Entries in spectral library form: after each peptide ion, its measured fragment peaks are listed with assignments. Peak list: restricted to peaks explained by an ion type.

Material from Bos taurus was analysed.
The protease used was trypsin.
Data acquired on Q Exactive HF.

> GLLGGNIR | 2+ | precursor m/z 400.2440
[86.097, 1000] <Imm-L/I>
[143.118, 354] <a2>
[171.113, 170] <b2>
[175.119, 98] <y1>
[315.190, 49] <y6²⁺>
[459.267, 48] <y4>
[516.289, 317] <y5>
[629.374, 161] <y6>
Assignment confidence: fairly high

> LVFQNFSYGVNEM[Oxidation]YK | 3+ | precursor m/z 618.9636
[129.102, 714] <y1-H2O>
[136.076, 1000] <Imm-Y>
[147.113, 288] <y1>
[185.165, 426] <a2>
[213.160, 225] <b2>
[343.162, 95] <internal-VNE>
[390.177, 106] <internal-FQN>
[457.211, 123] <y3>
[488.290, 102] <b4>
[602.326, 131] <b5>
[636.297, 227] <y5-CH4SO>
[700.293, 516] <y5>
[735.371, 97] <y6-CH4SO>
[799.365, 123] <y6>
[856.392, 366] <y7>
[1019.450, 98] <y8>
Assignment confidence: high